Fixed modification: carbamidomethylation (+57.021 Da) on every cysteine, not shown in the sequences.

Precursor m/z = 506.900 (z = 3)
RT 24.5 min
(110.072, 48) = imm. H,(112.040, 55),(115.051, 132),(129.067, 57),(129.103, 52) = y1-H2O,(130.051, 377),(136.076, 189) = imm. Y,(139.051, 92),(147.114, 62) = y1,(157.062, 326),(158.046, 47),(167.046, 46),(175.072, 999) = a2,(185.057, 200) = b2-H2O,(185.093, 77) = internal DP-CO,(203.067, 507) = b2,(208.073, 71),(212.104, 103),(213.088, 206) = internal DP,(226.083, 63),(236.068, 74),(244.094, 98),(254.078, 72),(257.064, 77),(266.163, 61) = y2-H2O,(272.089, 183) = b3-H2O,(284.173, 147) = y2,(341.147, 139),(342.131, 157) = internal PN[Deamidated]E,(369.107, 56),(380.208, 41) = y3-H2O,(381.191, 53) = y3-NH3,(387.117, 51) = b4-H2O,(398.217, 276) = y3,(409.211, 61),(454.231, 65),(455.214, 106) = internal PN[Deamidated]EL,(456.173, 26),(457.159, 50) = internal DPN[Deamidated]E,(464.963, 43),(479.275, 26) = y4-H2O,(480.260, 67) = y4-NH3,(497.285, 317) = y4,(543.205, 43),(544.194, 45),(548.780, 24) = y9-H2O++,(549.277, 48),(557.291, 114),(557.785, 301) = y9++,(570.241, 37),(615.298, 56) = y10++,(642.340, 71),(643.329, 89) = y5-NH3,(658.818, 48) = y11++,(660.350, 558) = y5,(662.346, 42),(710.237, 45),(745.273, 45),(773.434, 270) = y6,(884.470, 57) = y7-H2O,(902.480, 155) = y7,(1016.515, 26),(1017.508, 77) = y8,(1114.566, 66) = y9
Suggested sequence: DSSDPN[Deamidated]ELYVNHK (confidence 99%)
Molecular formula: C64H95N17O26 | Calculated mass: 1517.6634 Da | Intensity explained: 68% | Cleavages seen: 11 of 12 | Protein's organism: Homo sapiens | Order taken from the database: D1-S2

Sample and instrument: Material from Homo sapiens was analysed. The proteins underwent trypsin digestion. The peptide ions were fragmented by HCD.